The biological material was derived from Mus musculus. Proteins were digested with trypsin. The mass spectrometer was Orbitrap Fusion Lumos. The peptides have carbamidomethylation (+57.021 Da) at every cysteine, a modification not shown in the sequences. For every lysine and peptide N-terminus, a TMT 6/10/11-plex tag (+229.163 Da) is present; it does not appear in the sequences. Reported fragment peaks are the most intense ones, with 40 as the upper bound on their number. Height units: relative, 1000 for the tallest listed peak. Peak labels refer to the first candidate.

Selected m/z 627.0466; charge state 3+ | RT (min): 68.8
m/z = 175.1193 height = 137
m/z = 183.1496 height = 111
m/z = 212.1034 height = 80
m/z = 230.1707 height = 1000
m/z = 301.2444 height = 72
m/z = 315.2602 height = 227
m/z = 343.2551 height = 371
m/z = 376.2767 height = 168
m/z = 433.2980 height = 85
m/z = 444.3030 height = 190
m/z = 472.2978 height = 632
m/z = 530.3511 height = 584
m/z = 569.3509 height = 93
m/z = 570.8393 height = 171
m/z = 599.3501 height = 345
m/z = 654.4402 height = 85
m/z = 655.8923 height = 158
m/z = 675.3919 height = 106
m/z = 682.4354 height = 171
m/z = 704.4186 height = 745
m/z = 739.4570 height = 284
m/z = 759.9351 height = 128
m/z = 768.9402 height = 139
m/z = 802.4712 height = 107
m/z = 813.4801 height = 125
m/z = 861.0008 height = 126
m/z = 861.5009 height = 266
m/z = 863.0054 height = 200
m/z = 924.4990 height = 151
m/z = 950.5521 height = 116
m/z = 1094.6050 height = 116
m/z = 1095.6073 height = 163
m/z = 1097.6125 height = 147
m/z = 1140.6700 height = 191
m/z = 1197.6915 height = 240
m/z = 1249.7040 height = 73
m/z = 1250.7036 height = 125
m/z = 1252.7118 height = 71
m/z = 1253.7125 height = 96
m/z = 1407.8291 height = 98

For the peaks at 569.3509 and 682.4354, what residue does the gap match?
Between the peaks lies a gap of 113.0845, matching leucine or isoleucine (L/I), for which the residue mass is 113.0841.

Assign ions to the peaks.
376.2767 = y1 | 433.2980 = y2 | 530.3511 = y3 | 1140.6700 = y10 | 570.8393 = y10²⁺ | 1197.6915 = y11 | 599.3501 = y11²⁺ | 655.8923 = y12²⁺ | 1407.8291 = y13 | 704.4186 = y13²⁺ | 768.9402 = y14²⁺ | 343.2551 = b1 | 472.2978 = b2 | 569.3509 = b3 | 682.4354 = b4 | 739.4570 = b5 | 950.5521 = b8 | 675.3919 = b12²⁺ | 813.4801 = y6-NH3 | 759.9351 = y14-H2O²⁺ | 315.2602 = a1 | 444.3030 = a2 | 654.4402 = a4 | 212.1034 = GPG internal | 230.1707 = intact tag

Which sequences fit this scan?
LEPLGPGGVSGRPGK
Estimated confidence: firm

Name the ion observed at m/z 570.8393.
The ion at m/z 570.8393 is y10²⁺, corresponding to the last 10 residues (PGGVSGRPGK), charge 2+.

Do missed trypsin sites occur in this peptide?
It has none.

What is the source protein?
Protein bassoon (Bsn, O88737), residues 3263 to 3277.